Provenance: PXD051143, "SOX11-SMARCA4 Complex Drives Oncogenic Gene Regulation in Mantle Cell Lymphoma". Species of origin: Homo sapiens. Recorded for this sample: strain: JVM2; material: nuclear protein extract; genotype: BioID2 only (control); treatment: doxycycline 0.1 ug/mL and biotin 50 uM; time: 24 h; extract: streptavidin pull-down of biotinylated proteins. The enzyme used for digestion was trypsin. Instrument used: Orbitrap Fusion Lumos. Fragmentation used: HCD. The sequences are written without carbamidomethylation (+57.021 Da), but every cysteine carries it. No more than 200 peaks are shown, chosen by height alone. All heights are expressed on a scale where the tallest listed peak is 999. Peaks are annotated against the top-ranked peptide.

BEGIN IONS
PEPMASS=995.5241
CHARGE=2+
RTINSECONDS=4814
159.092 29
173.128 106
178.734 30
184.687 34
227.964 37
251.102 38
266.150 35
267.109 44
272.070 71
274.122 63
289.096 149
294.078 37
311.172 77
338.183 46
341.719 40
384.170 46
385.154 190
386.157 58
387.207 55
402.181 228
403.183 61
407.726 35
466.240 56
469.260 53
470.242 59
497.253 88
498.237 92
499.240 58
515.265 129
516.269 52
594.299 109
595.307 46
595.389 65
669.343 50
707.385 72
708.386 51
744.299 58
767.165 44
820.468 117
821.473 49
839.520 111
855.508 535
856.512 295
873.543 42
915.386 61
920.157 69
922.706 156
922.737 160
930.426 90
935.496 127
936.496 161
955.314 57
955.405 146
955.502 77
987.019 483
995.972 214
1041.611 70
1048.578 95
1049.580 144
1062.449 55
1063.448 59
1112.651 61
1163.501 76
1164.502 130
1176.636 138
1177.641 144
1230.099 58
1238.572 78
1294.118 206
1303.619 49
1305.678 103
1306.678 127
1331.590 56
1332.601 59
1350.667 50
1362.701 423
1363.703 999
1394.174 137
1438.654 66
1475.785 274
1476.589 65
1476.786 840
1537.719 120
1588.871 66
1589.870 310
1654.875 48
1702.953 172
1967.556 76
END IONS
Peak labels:
| m/z | ion |
|---|---|
| 338.18 | y2 +YR |
| 466.24 | y3 +Q |
| 594.30 | y4 +Q |
| 707.39 | y5 +L |
| 820.47 | y6 +L |
| 935.50 | y7 +D |
| 1048.58 | y8 +I |
| 1176.64 | y9 +Q |
| 1305.68 | y10 +E |
| 1362.70 | y11 +G |
| 1475.79 | y12 +L |
| 1588.87 | y13 +I |
| 289.10 | b2 +QC |
| 402.18 | b3 +L |
| 515.27 | b4 +I |
| 272.07 | b2-NH3 |
| 384.17 | b3-H2O |
| 385.15 | b3-NH3 |
| 497.25 | b4-H2O |
| 498.24 | b4-NH3 |
| 987.02 | parent-NH3^2 |
| 387.21 | int(CLI) |
| 386.16 | b3-NH3 13C |
| 403.18 | b3 13C |
| 499.24 | b4-NH3 13C |
| 516.27 | b4 13C |
| 595.31 | y4 13C |
| 708.39 | y5 13C |
| 821.47 | y6 13C |
| 1177.64 | y9 13C |
| 1306.68 | y10 13C |
Top candidate: QCLILGEQIDLLQQYR [confident, 99%]
PTMs: only the fixed ones
Formula: C87H144N24O27S
Theoretical neutral mass: 1989.0353 Da
Explained intensity: 35%
Bonds covered: 13 of 15
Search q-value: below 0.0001
Source protein: Structural maintenance of chromosomes flexible hinge domain-containing protein 1 (SMCHD1, A6NHR9)
Protein positions: 1898-1913
Observed mass: 1989.034 Da
Residues whose order the peaks leave open: Q1-C2, Y15-R16